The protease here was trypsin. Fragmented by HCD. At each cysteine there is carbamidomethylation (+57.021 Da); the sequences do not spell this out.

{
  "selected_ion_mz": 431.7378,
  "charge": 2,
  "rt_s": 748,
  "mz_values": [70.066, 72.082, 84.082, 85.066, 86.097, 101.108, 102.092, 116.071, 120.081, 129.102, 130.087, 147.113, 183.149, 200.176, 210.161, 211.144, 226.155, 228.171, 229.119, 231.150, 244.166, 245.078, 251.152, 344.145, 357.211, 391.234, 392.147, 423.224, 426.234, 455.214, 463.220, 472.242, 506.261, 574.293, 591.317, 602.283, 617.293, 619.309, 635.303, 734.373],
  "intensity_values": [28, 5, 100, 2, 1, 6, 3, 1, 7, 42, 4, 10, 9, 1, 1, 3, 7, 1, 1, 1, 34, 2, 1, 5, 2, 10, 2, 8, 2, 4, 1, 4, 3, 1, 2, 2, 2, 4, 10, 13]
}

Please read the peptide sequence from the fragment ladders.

Precursor: m/z 431.7378; charge: 2+; neutral mass: 861.461 Da.

The y ladder begins at 19.018 (water plus a proton) and is read from the C-terminus:
y1 147.113: +128.095 = K
y2 244.166: +97.053 = P
y3 391.234: +147.068 = F
y4 506.261: +115.027 = D
y5 635.303: +129.042 = E
y6 734.373: +99.070 = V
MH+ minus the last y ion: 128.10 = K

The b series is read from the N-terminus and starts from a proton (1.007):
b2 228.171: +227.164 = possibly K + V (order not shown)
b3 357.211: +129.040 = E
b4 472.242: +115.031 = D
b5 619.309: +147.067 = F
Going from the last b ion to the whole peptide (MH+ minus water): 225.15 = possibly K + P (order not shown)

Calculated mass 861.460 Da; matched peptide KVEDFPK.

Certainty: 99%
Peak annotations: imm. P (70.066); imm. V (72.082); imm. K-NH3 (84.082); a1 (101.108); imm. F (120.081); y1-H2O (129.102); y1-NH3 (130.087); y1 (147.113); a2 (200.176); b2-H2O (210.161); b2-NH3 (211.144); y2-H2O (226.155); b2 (228.171); internal VE (229.119); y2 (244.166); internal ED (245.078); internal VED (344.145); b3 (357.211); y3 (391.234); internal EDF (392.147); precursor-NH3++ (423.224); b4-NH3 (455.214); b4 (472.242); y4 (506.261); a5 (591.317); b5-NH3 (602.283); y5-H2O (617.293); b5 (619.309); y5 (635.303); y6 (734.373)